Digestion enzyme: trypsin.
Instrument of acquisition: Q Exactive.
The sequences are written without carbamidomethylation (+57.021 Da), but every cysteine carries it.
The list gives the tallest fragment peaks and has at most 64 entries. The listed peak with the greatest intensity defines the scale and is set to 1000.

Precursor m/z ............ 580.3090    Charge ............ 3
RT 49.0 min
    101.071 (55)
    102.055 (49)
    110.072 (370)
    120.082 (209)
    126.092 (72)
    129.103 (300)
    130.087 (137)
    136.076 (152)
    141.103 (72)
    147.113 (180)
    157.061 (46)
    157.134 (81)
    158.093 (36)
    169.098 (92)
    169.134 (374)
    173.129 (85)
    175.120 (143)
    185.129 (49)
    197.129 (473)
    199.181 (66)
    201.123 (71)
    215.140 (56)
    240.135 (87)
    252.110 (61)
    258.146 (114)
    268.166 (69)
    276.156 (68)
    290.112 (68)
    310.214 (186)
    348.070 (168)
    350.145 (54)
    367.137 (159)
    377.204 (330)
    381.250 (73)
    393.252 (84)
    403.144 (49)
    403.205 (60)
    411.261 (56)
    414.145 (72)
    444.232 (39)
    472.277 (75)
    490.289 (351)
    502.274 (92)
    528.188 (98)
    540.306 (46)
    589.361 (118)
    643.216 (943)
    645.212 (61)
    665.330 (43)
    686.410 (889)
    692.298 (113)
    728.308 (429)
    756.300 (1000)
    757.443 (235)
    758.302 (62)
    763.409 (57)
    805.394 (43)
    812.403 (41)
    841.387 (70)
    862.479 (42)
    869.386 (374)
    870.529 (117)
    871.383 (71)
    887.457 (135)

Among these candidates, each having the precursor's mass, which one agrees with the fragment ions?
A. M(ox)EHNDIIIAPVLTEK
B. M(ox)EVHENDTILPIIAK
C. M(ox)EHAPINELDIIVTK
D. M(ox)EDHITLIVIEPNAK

M(ox)EHNDIIIAPVLTEK, labeled A. A count of matched b and y ions gives 13 for A, 2 for B, 2 for C and 1 for D.

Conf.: near certain, 99%
Fragment matches: immonium E = 102.06 | immonium H = 110.07 | y1-H2O = 129.10 | y1-NH3 = 130.09 | internal-AP-CO = 141.10 | y1 = 147.11 | internal-IA-CO = 157.13 | internal-AP = 169.10 | internal-PV-CO = 169.13 | internal-IA = 185.13 | internal-PV = 197.13 | internal-LT = 215.14 | internal-HN = 252.11 | y2-H2O = 258.15 | internal-APV = 268.17 | y2 = 276.16 | internal-PVL = 310.21 | b3-CH4SO = 350.15 | internal-HND = 367.14 | y3 = 377.20 | internal-IAPV = 381.25 | internal-PVLT = 411.26 | b3 = 414.15 | y4-H2O = 472.28 | y4 = 490.29 | b4 = 528.19 | internal-PVLTE = 540.31 | y5 = 589.36 | b5 = 643.22 | y6 = 686.41 | b6-CH4SO = 692.30 | a6 = 728.31 | b6 = 756.30 | y7 = 757.44 | a7 = 841.39 | b7 = 869.39 | y8 = 870.53